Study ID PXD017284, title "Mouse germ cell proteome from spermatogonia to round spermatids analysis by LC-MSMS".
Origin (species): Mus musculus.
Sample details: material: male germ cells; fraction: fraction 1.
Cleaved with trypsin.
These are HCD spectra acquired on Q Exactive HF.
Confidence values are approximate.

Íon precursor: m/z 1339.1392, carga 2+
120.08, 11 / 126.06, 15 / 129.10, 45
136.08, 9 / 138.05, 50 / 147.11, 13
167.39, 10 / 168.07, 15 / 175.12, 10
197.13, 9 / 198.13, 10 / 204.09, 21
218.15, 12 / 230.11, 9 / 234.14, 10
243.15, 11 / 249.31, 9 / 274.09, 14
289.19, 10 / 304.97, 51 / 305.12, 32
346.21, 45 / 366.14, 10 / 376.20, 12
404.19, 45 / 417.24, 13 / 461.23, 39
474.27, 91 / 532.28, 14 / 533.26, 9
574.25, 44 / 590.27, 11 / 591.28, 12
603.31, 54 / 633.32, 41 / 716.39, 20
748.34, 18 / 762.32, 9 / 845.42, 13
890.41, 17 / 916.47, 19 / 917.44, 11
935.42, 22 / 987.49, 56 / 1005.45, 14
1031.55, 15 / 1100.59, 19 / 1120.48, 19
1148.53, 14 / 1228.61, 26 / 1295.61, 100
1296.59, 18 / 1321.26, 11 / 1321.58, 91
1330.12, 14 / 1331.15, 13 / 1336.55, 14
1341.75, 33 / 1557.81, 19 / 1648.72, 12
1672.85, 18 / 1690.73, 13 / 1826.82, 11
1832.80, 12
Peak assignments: y1+ +K (147.11), y2+ +A (218.15), y3+ +A (289.19), y4+ +G (346.21), y5+ +A (417.24), y6+ +G (474.27), y7+ +E (603.31), y8+ +I (716.39), y9+ +E (845.42), y10+ +A (916.47), y11+ +A (987.49), y12+ +L (1100.59), y15+ +LGA (1341.75), y17+ +TD (1557.81), y18+ +D (1672.85), b2+ +NK (243.15), b5+ +SED (574.25), b7+ +ST (762.32), b8+ +K (890.41), b9+ +D (1005.45), b10+ +D (1120.48), b12+ +TD (1336.55), y1-H2O+ (129.10), prec-H2O++ (1330.12)
ID: NKSEDSTKDDTDLGALAAEIEGAGAAK (99%)
Modified residues: none | Elemental formula: C109H181N31O47 | Calculated mass: 2676.2726 Da | From protein: Eukaryotic translation initiation factor 5B (Eif5b, Q05D44) | Protein positions: 7-33 | Taxon: Mus musculus | Residues whose order the peaks leave open: N1-K2, S3-D5, S6-T7, T11-D12, L13-A15